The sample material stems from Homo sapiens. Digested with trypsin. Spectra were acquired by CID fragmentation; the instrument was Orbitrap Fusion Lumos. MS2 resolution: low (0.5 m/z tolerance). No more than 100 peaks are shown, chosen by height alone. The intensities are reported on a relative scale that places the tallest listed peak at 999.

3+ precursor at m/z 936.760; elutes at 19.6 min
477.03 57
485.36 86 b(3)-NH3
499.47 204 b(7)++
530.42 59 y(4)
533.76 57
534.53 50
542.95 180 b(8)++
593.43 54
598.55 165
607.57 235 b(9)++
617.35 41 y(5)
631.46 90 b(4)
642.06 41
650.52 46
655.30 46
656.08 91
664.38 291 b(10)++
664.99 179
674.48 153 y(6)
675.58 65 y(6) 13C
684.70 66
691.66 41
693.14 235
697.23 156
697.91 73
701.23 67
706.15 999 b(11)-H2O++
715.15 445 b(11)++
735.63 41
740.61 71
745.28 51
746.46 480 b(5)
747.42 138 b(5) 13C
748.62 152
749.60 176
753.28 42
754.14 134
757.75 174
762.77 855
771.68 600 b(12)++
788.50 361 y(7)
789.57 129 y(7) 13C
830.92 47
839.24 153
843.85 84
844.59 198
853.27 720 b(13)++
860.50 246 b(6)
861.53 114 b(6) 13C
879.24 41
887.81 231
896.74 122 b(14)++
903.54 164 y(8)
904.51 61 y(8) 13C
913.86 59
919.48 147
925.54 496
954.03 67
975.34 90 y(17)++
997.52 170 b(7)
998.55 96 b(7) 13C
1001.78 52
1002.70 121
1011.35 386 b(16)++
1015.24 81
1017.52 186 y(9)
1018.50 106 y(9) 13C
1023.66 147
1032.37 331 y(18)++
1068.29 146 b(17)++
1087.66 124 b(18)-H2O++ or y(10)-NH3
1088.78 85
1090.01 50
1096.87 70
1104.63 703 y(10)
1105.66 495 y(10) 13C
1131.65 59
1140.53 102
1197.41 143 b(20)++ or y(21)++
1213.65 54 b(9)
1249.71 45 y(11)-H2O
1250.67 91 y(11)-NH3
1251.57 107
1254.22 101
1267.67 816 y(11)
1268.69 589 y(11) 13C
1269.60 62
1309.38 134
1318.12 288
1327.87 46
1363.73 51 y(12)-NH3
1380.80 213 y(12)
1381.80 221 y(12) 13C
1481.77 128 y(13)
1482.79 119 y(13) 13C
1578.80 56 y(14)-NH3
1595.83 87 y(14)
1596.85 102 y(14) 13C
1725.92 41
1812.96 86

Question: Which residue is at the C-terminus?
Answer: R = arginine.

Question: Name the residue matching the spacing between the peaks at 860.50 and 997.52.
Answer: Gap of 137.02 observed, consistent with residue mass 137.06 for histidine (H).

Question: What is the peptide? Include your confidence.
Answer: [TMT6plex]-NASEDNHSENTLYSNDNGSNLQR
Posterior probability: 99%